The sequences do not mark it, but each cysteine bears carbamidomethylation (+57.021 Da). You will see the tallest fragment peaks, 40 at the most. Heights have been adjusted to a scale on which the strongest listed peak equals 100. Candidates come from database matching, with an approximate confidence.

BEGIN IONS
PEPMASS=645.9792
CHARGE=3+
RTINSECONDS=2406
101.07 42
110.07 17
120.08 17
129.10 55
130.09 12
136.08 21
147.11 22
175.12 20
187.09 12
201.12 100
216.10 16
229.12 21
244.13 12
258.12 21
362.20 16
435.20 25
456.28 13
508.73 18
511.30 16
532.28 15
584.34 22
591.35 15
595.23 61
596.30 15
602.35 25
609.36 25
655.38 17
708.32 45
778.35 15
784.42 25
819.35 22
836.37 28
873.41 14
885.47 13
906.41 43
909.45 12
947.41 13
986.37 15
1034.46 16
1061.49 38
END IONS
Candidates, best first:
  KDVLQAETSQQLCCQK	99%
PTMs: only the fixed ones
Elemental formula: C78H134N24O29S2
Precursor mass error: -1.7 ppm
Matched intensity: 44%
Cleavages seen: 11 of 15
From protein: Sorting nexin-6 (SNX6, Q9UNH7)
Organism: Homo sapiens
Peak identities:
147.11 → y1
435.20 → y3
595.23 → y4
708.32 → y5
836.37 → y6
244.13 → b2
456.28 → b4
584.34 → b5
655.38 → b6
784.42 → b7
885.47 → b8
129.10 → y1-18
130.09 → y1-17
819.35 → y6-17
947.41 → y7-17
101.07 → Q immonium

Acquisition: Species: Homo sapiens. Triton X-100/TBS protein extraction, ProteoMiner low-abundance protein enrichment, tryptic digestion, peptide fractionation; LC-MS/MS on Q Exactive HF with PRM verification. Conditions of this sample: material: bladder tissue; method: LC-MS/MS, Q Exactive HF. Fragmented using HCD.